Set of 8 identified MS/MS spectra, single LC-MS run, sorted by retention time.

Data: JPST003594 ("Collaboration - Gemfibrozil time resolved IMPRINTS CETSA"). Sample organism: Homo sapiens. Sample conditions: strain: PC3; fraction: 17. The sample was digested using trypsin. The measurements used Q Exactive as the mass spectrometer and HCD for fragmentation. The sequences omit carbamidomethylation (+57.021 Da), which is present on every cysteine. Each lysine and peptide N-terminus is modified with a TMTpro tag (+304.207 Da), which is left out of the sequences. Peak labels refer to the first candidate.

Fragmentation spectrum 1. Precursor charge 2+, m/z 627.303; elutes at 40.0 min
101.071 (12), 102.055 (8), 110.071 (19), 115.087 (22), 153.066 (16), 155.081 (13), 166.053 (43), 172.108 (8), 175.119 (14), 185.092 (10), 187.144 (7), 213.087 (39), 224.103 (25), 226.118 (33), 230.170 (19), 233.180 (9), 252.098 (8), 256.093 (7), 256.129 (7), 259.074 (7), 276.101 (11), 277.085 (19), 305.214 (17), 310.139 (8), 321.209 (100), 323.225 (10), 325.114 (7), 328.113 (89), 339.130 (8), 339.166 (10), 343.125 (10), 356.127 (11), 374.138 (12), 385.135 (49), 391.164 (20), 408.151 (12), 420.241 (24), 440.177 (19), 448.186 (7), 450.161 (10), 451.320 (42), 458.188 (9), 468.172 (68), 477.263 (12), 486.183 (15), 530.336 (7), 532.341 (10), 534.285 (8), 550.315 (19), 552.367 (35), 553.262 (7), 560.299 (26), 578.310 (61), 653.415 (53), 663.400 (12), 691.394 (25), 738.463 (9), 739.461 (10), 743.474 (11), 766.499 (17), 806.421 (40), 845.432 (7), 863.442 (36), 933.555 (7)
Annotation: {"y1 +M[Oxidation]": 166.05, "y3 +PQ": 391.16, "y4 +G": 448.19, "b1 +D": 420.24, "b2 +G": 477.26, "b3 +T": 578.31, "b4 +L": 691.39, "b5 +D": 806.42, "b6 +G": 863.44, "y1-CH4SO": 102.06, "y2-H2O": 276.10, "y2-NH3": 277.09, "y3-NH3": 374.14, "b3-H2O": 560.30, "b6-H2O": 845.43, "a3": 550.32, "a4": 663.40, "imm. Q": 101.07, "whole tag": 305.21}
Peptide matches:
1. DGTLDGPQM[Oxidation] - almost certain, 99%
Calculated mass: 1252.5930 Da; Bond coverage: 7 of 8; Neutral mass: 1252.591 Da

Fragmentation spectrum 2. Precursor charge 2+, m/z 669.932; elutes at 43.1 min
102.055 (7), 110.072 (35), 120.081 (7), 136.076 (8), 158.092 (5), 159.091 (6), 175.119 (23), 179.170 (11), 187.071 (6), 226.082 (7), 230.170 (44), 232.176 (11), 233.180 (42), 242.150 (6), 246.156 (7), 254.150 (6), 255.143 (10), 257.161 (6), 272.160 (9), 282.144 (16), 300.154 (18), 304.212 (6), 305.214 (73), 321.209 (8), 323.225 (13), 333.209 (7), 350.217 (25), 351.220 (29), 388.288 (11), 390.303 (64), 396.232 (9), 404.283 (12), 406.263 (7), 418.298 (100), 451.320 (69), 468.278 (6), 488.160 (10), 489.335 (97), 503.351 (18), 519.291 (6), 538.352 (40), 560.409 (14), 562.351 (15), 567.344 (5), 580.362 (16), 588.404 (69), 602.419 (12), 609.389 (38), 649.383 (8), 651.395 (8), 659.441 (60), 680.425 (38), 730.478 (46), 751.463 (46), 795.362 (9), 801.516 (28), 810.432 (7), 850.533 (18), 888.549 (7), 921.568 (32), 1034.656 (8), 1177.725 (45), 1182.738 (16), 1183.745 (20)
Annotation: {"y1 +K": 451.32, "y2 +S": 538.35, "y3 +A": 609.39, "y4 +A": 680.43, "y5 +A": 751.46, "y6 +V": 850.53, "y7 +A": 921.57, "b1 +I": 418.30, "b2 +A": 489.34, "b3 +V": 588.40, "b4 +A": 659.44, "b5 +A": 730.48, "b6 +A": 801.52, "b7 +S": 888.55, "a1": 390.30, "a3": 560.41, "int. AVA": 242.15, "whole tag": 305.21}
Peptide matches:
1. IAVAAASK - highly likely, 90%
Calculated mass: 1337.8528 Da; Bond coverage: 7 of 7; Neutral mass: 1337.849 Da

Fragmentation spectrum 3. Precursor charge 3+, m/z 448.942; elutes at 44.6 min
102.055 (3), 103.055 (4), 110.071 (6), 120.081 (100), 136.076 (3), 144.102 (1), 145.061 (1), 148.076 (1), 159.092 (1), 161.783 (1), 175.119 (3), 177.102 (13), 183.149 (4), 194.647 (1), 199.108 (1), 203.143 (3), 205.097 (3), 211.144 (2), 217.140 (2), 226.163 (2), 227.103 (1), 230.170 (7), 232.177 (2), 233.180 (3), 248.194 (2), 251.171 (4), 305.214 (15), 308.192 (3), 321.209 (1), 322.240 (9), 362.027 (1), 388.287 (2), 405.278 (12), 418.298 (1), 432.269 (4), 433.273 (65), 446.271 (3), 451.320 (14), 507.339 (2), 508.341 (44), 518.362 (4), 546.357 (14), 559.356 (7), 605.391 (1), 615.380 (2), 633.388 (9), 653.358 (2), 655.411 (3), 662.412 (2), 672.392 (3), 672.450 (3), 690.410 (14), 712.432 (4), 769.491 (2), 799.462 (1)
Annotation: {"y1 +K": 451.32, "y1^2": 226.16, "y2 +G": 508.34, "y3 +F": 655.41, "y4 +G": 712.43, "y5 +S": 799.46, "b1 +Q": 433.27, "b2 +I": 546.36, "b3 +S": 633.39, "b4 +G": 690.41, "b3-H2O": 615.38, "a1": 405.28, "a2": 518.36, "a3": 605.39, "a4": 662.41, "int. SG": 145.06, "int. GF-CO": 177.10, "int. GF": 205.10, "imm. F": 120.08, "whole tag": 305.21}
Peptide matches:
1. QISGFGK - almost certain, 99%
Calculated mass: 1343.8058 Da; Bond coverage: 6 of 6; Neutral mass: 1343.804 Da

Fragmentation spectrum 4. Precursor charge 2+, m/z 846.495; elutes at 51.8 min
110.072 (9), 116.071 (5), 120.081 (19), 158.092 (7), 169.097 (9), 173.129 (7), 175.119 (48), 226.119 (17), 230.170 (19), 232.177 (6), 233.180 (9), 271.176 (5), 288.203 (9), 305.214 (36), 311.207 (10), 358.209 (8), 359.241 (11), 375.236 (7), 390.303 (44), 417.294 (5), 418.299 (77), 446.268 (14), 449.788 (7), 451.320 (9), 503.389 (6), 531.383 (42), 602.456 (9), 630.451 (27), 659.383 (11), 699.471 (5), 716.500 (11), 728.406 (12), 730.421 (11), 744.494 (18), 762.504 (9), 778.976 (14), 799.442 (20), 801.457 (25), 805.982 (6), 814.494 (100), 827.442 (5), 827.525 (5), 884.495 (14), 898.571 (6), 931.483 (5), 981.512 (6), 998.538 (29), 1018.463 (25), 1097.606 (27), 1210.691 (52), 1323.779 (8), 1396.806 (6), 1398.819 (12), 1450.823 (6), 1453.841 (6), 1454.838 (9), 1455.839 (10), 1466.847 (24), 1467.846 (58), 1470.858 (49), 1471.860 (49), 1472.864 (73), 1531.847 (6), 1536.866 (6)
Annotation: {"y1 +R": 175.12, "y2 +I": 288.20, "y3 +S": 375.24, "y6 +GQV": 659.38, "y7 +A": 730.42, "y8 +A": 801.46, "b1 +I": 418.30, "b2 +L": 531.38, "b3 +V": 630.45, "b4 +N": 744.49, "y1-NH3": 158.09, "y2-NH3": 271.18, "y3-NH3": 358.21, "y9-CH4SO": 884.50, "y10-CH4SO": 998.54, "y11-CH4SO": 1097.61, "y12-CH4SO": 1210.69, "b6-CH4SO": 898.57, "a1": 390.30, "a2": 503.39, "a3": 602.46, "a4": 716.50, "parent-CH4SO^2": 814.49, "whole tag": 305.21}
Peptide matches:
1. ILVNM[Oxidation]AAGQVSIR - almost certain, 99%
Calculated mass: 1690.9725 Da; Bond coverage: 10 of 12; Neutral mass: 1690.975 Da

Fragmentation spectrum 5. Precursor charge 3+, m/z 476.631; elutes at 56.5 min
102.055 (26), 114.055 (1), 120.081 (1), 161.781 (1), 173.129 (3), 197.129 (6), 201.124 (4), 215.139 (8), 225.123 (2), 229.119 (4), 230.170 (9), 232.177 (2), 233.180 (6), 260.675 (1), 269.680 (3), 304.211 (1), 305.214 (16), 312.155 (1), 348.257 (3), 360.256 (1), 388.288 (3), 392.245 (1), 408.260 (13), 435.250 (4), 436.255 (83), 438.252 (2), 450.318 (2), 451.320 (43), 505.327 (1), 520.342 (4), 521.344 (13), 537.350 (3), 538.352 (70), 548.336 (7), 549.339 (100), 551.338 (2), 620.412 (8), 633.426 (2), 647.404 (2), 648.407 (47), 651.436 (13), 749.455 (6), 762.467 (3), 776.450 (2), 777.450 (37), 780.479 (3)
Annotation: {"y1 +K": 451.32, "y2 +S": 538.35, "y2^2": 269.68, "y3 +L": 651.44, "y4 +E": 780.48, "b1 +M": 436.26, "b2 +L": 549.34, "b3 +V": 648.41, "b4 +E": 777.45, "y2-H2O": 520.34, "y2-H2O^2": 260.68, "y3-H2O": 633.43, "y4-H2O": 762.47, "a1": 408.26, "a2": 521.34, "a3": 620.41, "a4": 749.46, "int. LS-CO": 173.13, "int. LS": 201.12, "int. VE": 229.12, "imm. E": 102.06, "whole tag": 305.21}
Peptide matches:
1. MLVELSK - almost certain, 99%
Calculated mass: 1426.8715 Da; Bond coverage: 6 of 6; Neutral mass: 1426.871 Da

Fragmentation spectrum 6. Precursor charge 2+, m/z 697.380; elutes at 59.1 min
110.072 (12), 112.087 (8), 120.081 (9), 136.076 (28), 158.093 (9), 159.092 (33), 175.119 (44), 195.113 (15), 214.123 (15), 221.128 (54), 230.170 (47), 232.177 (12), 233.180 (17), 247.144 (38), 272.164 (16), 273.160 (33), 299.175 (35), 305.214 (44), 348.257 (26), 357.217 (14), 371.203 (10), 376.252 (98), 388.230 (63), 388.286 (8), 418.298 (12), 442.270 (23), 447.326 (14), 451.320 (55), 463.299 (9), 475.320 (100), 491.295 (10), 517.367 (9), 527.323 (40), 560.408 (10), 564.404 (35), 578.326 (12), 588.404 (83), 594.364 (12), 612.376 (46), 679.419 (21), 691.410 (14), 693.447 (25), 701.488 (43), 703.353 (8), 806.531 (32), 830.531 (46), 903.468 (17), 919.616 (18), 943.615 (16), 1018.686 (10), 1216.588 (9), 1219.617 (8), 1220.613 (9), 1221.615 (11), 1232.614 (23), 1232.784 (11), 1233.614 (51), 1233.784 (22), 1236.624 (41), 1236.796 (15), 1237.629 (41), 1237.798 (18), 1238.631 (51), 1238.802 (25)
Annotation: {"y1 +R": 175.12, "y4 +GGV": 388.23, "y6 +WE": 703.35, "y8 +SL": 903.47, "b1 +W": 491.30, "b2 +S": 578.33, "b3 +L": 691.41, "y1-NH3": 158.09, "y4-NH3": 371.20, "a1": 463.30, "imm. R-NH3": 112.09, "imm. W": 159.09, "whole tag": 305.21}
Peptide matches:
1. WSLWEGGVR - highly likely, 90%
Calculated mass: 1392.7475 Da; Bond coverage: 5 of 8; Neutral mass: 1392.745 Da

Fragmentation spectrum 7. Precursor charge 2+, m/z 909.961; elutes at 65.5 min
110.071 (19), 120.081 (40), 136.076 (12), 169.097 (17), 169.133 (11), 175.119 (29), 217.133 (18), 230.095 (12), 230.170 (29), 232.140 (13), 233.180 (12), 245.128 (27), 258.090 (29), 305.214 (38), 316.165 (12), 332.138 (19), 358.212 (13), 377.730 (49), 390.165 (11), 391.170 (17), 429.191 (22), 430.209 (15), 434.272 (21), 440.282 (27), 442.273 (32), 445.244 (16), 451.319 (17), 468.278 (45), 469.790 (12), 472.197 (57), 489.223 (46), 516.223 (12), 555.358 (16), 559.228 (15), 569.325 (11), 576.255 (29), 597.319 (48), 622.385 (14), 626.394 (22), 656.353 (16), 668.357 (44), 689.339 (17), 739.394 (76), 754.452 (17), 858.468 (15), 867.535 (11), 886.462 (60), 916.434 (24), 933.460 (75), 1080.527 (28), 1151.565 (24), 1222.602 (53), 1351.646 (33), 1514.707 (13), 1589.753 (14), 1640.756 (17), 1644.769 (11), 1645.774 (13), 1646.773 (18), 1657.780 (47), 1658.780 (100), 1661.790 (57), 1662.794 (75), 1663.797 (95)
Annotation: {"y1 +R": 175.12, "y2 +G": 232.14, "y4 +PC": 489.22, "y5 +S": 576.26, "y6 +L": 689.34, "y8 +PF": 933.46, "y9 +F": 1080.53, "y10 +A": 1151.57, "y11 +A": 1222.60, "y12 +E": 1351.65, "b1 +Y": 468.28, "b2 +E": 597.32, "b3 +A": 668.36, "b4 +A": 739.39, "b5 +F": 886.46, "y4-NH3": 472.20, "y5-NH3": 559.23, "y8-NH3": 916.43, "a1": 440.28, "a2": 569.33, "a5": 858.47, "int. FP-CO": 217.13, "int. PC-CO": 230.10, "int. FP": 245.13, "int. PC": 258.09, "int. AFP": 316.17, "int. PFL": 358.21, "int. PFLS": 445.24, "imm. F": 120.08, "imm. Y": 136.08, "whole tag": 305.21}
Peptide matches:
1. YEAAFPFLSPCGR - almost certain, 99%
Calculated mass: 1817.9095 Da; Bond coverage: 10 of 12; Neutral mass: 1817.907 Da

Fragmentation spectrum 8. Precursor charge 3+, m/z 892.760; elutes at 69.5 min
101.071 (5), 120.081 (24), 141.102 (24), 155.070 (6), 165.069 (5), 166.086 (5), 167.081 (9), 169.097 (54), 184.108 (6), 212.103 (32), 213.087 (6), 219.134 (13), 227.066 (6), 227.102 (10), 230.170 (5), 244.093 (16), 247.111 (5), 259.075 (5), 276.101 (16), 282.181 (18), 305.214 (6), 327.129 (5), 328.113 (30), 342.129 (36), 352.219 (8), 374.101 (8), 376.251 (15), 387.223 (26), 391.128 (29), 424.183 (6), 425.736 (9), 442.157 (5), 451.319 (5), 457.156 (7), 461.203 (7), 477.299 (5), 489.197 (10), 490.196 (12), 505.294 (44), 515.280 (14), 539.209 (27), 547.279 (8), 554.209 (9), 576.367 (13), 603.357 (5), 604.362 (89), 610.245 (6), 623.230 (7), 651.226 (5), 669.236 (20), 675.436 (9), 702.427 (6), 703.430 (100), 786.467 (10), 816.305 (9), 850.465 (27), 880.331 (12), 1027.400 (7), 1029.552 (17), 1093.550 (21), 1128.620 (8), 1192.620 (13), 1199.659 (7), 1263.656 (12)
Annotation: {"y2 +LS": 219.13, "y4 +PA": 387.22, "b1 +A": 376.25, "b2 +E": 505.29, "b3 +V": 604.36, "b4 +V": 703.43, "b5 +M[Oxidation]": 850.47, "b7 +QD": 1093.55, "b8 +V": 1192.62, "b9 +A": 1263.66, "b5-CH4SO": 786.47, "b7-CH4SO": 1029.55, "b8-CH4SO": 1128.62, "b9-CH4SO": 1199.66, "a2": 477.30, "a3": 576.37, "a4": 675.44, "int. AP-CO": 141.10, "int. AP": 169.10, "int. PN-CO": 184.11, "int. PN": 212.10, "int. PD": 213.09, "int. PE": 227.10, "int. QD": 244.09, "int. VM[Oxidation]": 247.11, "int. M[Oxidation]Q": 276.10, "int. PAL": 282.18, "int. NPD": 327.13, "int. PDD": 328.11, "int. DPE": 342.13, "int. M[Oxidation]QD": 391.13, "int. PNPD": 424.18, "int. NPDD": 442.16, "int. DDPE": 457.16, "int. PEDF": 489.20, "int. VM[Oxidation]QD": 490.20, "int. PNPDD": 539.21, "int. PDDPE": 554.21, "int. PDDPED": 669.24, "imm. Q": 101.07, "imm. F": 120.08, "whole tag": 305.21}
Peptide matches:
1. AEVVM[Oxidation]QDVAPNPDDPEDFPALS - highly likely, 90%
Calculated mass: 2675.2597 Da; Bond coverage: 10 of 21; Neutral mass: 2675.258 Da